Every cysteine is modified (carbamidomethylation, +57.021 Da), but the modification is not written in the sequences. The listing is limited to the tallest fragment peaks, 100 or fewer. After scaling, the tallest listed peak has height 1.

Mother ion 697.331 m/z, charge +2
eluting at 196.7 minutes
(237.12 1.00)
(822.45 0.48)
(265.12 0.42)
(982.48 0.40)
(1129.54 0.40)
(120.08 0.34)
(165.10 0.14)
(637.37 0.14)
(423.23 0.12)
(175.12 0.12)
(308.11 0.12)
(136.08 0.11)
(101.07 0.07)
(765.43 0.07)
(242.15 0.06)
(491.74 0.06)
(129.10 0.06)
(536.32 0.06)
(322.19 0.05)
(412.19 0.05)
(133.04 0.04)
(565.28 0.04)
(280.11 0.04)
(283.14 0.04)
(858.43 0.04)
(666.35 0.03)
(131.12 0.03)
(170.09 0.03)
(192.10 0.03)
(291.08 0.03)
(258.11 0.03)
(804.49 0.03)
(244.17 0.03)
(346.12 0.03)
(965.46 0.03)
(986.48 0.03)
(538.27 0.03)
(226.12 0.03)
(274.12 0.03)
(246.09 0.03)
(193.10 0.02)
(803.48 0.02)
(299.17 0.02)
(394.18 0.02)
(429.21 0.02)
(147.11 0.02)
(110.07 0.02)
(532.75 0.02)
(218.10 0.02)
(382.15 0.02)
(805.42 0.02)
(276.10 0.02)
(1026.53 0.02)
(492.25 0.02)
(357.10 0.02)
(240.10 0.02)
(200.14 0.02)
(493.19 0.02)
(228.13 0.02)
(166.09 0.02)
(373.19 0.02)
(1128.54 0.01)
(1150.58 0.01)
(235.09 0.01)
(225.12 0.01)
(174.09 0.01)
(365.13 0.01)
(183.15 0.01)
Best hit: TYFCGQTLTFR (confident)
Explained intensity: 78%; Bond coverage: 9 of 10; Source protein: Cytokine receptor-like factor 3 (CRLF3, Q8IUI8); Position in protein: 310-320; Neutral mass: 1392.647 Da
Peak identities: {"Q immonium": 101.07, "F immonium": 120.08, "C(cam) immonium": 133.04, "Y immonium": 136.08, "y1": 175.12, "a2": 237.12, "b2": 265.12, "int FC-CO": 280.11, "int FC": 308.11, "y2": 322.19, "int CGQ": 346.12, "int FCG": 365.13, "b3-H2O": 394.18, "b3": 412.19, "y3": 423.23, "y8^2+": 491.74, "int FCGQ": 493.19, "y4": 536.32, "y9^2+": 565.28, "y5": 637.37, "y6": 765.43, "y7-NH3": 805.42, "y7": 822.45, "y8": 982.48, "y9": 1129.54}

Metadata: The material is from Homo sapiens. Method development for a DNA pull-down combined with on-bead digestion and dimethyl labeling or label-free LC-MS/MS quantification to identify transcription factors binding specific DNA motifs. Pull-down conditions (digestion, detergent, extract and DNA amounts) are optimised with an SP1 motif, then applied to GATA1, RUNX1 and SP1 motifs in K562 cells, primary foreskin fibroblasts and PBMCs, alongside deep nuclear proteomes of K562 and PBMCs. Sample details: material: peripheral blood mononuclear cell nuclear extract; treatment: none (nuclear proteome); extract: nuclear extract, FASP digest; method: label-free, SAX fractionation; fraction: SAX pH 11. Peptides were fragmented with HCD.